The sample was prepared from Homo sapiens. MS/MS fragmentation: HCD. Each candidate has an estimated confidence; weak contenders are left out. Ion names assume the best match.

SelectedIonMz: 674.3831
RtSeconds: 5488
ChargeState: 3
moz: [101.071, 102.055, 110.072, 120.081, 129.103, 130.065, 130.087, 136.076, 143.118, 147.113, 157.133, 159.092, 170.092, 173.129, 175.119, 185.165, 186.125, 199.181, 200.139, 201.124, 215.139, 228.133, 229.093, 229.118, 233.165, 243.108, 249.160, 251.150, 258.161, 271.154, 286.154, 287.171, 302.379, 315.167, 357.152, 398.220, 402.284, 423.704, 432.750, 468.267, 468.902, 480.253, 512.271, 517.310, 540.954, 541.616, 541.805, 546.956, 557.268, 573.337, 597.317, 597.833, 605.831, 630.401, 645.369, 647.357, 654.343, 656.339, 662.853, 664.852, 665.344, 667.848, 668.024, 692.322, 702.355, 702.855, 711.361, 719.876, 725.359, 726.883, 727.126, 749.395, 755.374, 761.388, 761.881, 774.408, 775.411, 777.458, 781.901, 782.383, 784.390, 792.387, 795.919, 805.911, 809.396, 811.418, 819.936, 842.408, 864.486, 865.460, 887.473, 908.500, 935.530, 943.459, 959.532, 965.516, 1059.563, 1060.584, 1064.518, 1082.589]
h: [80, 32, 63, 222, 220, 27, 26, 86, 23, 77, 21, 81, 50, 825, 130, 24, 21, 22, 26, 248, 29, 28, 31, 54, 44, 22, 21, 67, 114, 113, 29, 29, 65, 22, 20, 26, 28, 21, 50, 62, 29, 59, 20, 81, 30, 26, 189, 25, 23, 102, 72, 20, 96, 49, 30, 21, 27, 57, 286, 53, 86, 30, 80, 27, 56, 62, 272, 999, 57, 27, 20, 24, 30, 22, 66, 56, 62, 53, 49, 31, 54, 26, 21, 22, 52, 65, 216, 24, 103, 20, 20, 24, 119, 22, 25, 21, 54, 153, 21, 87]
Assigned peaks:
120.081,immonium F
541.805,y9²⁺
175.119,y1
935.530,y8
864.486,y7
1082.589,y9
517.310,y4
468.267,y8²⁺
777.458,y6
432.750,y7²⁺
630.401,y5
102.055,a1
215.139,a2
402.284,y3
Suggested sequence: Q(deam)IKVLNNKFASFIDKVR
How sure: possible, 45%
Runners-up: QIKVLNN(deam)KFASFIDKVR [unlikely, 20%]; QIKVLN(deam)NKFASFIDKVR [unlikely, 15%]; QIKVLNNKFASFIDKVR isolated at M+1 [unlikely, 10%]
Protein: Keratin, type II cytoskeletal 73 (KRT73, Q86Y46)
Residues: 135-151
Protein's organism: Homo sapiens
Neutral mass: 2020.127 Da